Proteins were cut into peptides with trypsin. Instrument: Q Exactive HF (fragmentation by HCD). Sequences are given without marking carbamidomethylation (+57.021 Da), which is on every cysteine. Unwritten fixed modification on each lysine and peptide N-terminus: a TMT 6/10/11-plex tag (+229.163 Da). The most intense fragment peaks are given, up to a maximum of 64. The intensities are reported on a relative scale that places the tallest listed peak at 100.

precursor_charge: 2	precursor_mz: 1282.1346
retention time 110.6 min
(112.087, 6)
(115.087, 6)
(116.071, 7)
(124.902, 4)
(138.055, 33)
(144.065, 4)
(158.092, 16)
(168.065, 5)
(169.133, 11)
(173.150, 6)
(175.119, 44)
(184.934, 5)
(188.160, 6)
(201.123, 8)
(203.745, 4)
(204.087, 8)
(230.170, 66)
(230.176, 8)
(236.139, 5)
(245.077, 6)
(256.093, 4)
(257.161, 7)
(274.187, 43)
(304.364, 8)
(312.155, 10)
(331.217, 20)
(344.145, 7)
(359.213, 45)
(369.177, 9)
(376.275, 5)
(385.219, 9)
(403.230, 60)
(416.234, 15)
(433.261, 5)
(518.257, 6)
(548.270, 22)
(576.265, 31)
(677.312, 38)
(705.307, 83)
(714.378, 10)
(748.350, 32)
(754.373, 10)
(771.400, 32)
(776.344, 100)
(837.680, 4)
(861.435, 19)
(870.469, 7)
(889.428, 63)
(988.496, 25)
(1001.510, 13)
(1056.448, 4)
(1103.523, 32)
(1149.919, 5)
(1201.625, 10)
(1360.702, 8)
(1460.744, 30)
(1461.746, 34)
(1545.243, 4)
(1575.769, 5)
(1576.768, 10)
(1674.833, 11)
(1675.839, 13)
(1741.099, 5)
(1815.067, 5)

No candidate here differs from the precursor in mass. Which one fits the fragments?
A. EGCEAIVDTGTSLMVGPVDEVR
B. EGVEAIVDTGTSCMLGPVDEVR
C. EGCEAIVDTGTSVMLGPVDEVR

A: EGCEAIVDTGTSLMVGPVDEVR. Totals of matched b and y ions: 20 for A, 8 for B and 18 for C.

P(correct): 99%
Peaks accounted for: y1 = 175.119, y2 = 274.187, y3 = 403.230, y4 = 518.257, y6 = 714.378, y7 = 771.400, y8 = 870.469, y9 = 1001.510, y11 = 1201.625, y14 = 1460.744, y15 = 1575.769, y16 = 1674.833, b1 = 359.213, b2 = 416.234, b3 = 576.265, b4 = 705.307, b5 = 776.344, b6 = 889.428, b7 = 988.496, b8 = 1103.523, y1-NH3 = 158.092, y2-NH3 = 257.161, y3-H2O = 385.219, y7-NH3 = 754.373, a1 = 331.217, a3 = 548.270, a4 = 677.312, a5 = 748.350, a6 = 861.435, int(SL) = 201.123, int(DE) = 245.077, int(PVD) = 312.155, int(VDE) = 344.145, int(GPVD) = 369.177, R-NH3 immonium = 112.087, intact tag = 230.170, y14 iso1 = 1461.746, y15 iso1 = 1576.768, y16 iso1 = 1675.839